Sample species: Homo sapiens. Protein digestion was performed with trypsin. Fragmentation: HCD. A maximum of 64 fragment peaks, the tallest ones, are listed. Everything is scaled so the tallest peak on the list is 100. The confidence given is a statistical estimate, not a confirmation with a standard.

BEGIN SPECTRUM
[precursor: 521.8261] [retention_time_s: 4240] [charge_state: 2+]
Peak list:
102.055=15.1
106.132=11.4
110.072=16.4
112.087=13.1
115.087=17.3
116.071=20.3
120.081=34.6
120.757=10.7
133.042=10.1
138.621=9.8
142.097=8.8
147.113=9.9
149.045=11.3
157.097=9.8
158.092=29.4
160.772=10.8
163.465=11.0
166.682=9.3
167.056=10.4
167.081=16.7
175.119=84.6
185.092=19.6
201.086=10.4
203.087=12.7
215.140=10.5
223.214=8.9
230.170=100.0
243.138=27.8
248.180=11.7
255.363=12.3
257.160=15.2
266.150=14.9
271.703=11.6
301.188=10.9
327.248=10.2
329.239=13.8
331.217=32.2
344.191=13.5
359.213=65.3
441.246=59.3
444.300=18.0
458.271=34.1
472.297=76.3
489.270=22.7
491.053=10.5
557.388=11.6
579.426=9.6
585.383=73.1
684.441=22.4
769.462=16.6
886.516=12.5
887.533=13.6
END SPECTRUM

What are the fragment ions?
imm E (102.055) | imm R-NH3 (112.087) | int PS-CO (157.097) | y1-NH3 (158.092) | int PS-H2O (167.081) | y1 (175.119) | int PS (185.092) | whole tag (230.170) | y2-NH3 (257.160) | a1 (331.217) | y3-NH3 (344.191) | b1 (359.213) | y4-NH3 (441.246) | a2 (444.300) | y4 (458.271) | b2 (472.297) | a3 (557.388) | b3 (585.383) | y6 (684.441) | b5 (769.462)

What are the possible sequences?
[+229.1629]-ELLPSVR
Probability: 90%